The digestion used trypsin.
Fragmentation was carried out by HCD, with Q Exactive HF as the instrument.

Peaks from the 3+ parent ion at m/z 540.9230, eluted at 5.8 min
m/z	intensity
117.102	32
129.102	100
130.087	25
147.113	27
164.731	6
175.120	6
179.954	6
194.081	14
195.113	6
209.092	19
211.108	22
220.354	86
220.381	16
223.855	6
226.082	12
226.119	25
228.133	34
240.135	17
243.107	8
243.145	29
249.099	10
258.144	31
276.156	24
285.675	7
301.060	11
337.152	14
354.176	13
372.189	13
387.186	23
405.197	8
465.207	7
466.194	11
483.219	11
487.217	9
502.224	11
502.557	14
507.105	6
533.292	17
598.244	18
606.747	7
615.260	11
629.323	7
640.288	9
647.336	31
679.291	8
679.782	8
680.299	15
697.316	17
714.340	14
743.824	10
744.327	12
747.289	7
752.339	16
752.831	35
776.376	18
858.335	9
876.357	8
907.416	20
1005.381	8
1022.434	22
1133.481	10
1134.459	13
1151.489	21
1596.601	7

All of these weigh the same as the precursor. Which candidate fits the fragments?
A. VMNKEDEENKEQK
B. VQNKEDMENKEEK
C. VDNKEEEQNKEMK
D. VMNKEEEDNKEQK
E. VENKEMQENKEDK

Selected: B, VQNKEDMENKEEK. How many b and y ions match? 1 for A, 13 for B, 1 for C, 1 for D and 1 for E.

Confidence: 99%
Interpreted peaks:
ion	m/z
y1-H2O	129.102
y1-NH3	130.087
y1	147.113
b2-NH3	211.108
b2	228.133
internal QN	243.107
internal NK	243.145
y2-H2O	258.144
y2	276.156
internal NKE-H2O	354.176
internal NKE	372.189
y3-H2O	387.186
y3	405.197
internal NKED	487.217
y4	533.292
y5-H2O	629.323
y10++	640.288
y5	647.336
y11++	697.316
b6	714.340
y12-H2O++	752.339
y12-NH3++	752.831
y6	776.376
y7	907.416
y8	1022.434
y9-H2O	1133.481
y9-NH3	1134.459
y9	1151.489